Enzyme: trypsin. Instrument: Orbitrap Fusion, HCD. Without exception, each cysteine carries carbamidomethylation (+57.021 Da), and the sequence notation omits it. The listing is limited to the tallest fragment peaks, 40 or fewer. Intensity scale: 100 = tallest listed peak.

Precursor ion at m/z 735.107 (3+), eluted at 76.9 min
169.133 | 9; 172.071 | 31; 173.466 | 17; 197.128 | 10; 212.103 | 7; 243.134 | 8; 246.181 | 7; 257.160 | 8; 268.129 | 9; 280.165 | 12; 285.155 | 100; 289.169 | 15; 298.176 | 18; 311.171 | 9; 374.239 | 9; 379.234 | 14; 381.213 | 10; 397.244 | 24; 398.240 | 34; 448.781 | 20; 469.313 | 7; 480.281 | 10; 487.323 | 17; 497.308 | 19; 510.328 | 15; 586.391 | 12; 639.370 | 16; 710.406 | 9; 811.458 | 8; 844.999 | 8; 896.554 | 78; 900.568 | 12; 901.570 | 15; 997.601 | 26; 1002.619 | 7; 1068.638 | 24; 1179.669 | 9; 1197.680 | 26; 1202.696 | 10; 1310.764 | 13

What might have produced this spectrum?
NGILVPVTVIEATPNVVLQVK, probability 99%

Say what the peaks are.
169.133 int VP-CO, 172.071 b2, 197.128 int VP, 212.103 int PN, 243.134 int IE, 246.181 y2, 257.160 a3, 268.129 b3-NH3, 280.165 int PVT-H2O, 285.155 b3, 298.176 int PVT, 311.171 int PNV, 374.239 y3, 381.213 b4-NH3, 397.244 int VPVT, 398.240 b4, 448.781 y8++, 469.313 y4-H2O, 480.281 b5-NH3, 487.323 y4, 497.308 b5, 510.328 int PVTVI, 586.391 y5, 639.370 int PVTVIE, 844.999 y16-H2O++, 896.554 y8, 997.601 y9, 1068.638 y10, 1179.669 y11-H2O, 1197.680 y11, 1310.764 y12

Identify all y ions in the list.
y2, y3, y4, y5, y8, y9, y10, y11 and y12.

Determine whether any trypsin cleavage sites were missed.
Count: 0.

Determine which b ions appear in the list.
b2, b3, b4 and b5.

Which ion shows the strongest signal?
m/z 285.155 is b3: the first 3 residues (NGI), charge 1+.